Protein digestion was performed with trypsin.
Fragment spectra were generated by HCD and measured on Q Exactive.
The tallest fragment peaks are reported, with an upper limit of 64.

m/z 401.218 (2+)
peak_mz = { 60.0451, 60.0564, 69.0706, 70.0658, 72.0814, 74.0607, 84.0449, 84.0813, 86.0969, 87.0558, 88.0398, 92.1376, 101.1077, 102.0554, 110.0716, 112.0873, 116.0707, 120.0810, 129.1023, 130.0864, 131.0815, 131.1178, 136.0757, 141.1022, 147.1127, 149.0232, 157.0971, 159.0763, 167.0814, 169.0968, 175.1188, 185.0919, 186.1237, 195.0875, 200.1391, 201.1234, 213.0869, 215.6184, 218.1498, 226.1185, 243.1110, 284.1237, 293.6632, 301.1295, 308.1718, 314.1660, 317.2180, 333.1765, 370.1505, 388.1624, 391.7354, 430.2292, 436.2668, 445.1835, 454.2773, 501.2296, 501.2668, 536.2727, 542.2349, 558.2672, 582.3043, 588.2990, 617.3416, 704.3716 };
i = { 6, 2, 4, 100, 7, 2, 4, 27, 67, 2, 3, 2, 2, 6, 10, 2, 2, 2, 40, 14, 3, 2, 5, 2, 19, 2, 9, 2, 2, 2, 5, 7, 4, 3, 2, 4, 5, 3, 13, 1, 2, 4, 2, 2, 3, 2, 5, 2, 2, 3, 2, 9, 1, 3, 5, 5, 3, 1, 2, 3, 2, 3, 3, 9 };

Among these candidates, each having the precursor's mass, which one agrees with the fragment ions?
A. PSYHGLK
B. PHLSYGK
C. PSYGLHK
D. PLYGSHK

Candidate A. The matched b and y ions number 8 for A, 2 for B, 5 for C and 2 for D.

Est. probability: 99%
Annotation: 60.0451: imm S | 70.0658: imm P | 84.0813: imm K-17 | 86.0969: imm L/I | 101.1077: imm K | 110.0716: imm H | 129.1023: y1-18 | 130.0864: y1-17 | 136.0757: imm Y | 147.1127: y1 | 157.0971: a2 | 167.0814: b2-18 | 185.0919: b2 | 195.0875: internal HG | 243.1110: b4(2+) | 301.1295: internal YH | 308.1718: internal HGL | 317.2180: y3 | 370.1505: internal SYH-18 | 388.1624: internal SYH | 436.2668: y4-18 | 445.1835: internal SYHG | 454.2773: y4 | 542.2349: b5 | 617.3416: y5 | 704.3716: y6